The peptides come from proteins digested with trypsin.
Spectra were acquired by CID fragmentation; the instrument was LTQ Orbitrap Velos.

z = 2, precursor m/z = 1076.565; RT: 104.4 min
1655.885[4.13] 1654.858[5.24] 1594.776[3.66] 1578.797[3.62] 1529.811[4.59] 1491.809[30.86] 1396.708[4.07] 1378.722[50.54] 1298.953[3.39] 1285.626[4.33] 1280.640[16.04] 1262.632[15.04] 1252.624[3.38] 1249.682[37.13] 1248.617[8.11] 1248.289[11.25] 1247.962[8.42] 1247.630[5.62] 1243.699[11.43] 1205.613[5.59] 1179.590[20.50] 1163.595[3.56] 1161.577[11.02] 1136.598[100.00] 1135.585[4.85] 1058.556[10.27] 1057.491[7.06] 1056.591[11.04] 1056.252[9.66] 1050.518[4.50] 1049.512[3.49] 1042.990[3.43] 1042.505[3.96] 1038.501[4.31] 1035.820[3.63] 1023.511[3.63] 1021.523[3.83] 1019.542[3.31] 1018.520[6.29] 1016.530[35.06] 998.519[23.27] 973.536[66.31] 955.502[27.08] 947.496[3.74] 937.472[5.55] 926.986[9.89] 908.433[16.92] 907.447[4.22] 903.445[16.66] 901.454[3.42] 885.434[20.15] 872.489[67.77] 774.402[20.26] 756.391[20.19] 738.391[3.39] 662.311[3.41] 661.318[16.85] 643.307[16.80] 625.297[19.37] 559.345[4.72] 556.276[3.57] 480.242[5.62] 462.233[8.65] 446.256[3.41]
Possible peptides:
1. EIGPTYLQ(deam)IYTPCILEIGK	very strong
Modifications: deamidation on Q8; Matched intensity: 73%; Backbone bonds with an ion: 11 of 18
Peak assignments:
446.256 → y4
480.242 → b5-H2O
556.276 → internal PCILE
559.345 → y5
643.307 → b6-H2O
661.318 → b6
756.391 → b7-H2O
774.402 → b7
872.489 → y8
885.434 → b8-H2O
903.445 → b8
926.986 → y16++
955.502 → y17++
973.536 → y9
998.519 → b9-H2O
1016.530 → b9
1136.598 → y10
1161.577 → b10-H2O
1179.590 → b10
1249.682 → y11
1262.632 → b11-H2O
1280.640 → b11
1378.722 → y12
1491.809 → y13
1654.858 → y14